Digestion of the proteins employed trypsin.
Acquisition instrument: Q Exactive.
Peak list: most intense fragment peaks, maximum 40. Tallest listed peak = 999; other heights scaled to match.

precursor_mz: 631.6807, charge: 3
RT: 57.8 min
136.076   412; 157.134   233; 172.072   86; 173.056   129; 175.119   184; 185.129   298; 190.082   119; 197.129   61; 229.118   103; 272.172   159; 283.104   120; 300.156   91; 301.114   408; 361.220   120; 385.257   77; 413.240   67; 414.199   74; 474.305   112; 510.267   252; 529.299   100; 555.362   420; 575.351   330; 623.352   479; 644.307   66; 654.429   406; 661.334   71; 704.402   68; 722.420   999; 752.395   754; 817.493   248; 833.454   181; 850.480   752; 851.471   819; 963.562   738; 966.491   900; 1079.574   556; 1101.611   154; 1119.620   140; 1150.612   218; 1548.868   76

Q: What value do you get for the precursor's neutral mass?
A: 1892.020 Da, i.e. (m/z − 1.00728) × 3.

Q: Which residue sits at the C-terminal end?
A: R, arginine.

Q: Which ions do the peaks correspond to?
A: 175.119: y1+ | 272.172: y2+ | 385.257: y3+ | 555.362: y4+ | 654.429: y5+ | 817.493: y6+ | 1119.620: y10+ | 661.334: b6+ | 1101.611: y10-H2O+ | 644.307: b6-NH3+ | 136.076: imm Y

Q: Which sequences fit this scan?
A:
- IGNVNYLGSGTYVK(+42.01)IPR (very likely)

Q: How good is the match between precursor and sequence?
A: theoretical_mz=631.6791; error=+2.5 ppm.

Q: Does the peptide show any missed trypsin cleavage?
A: None present.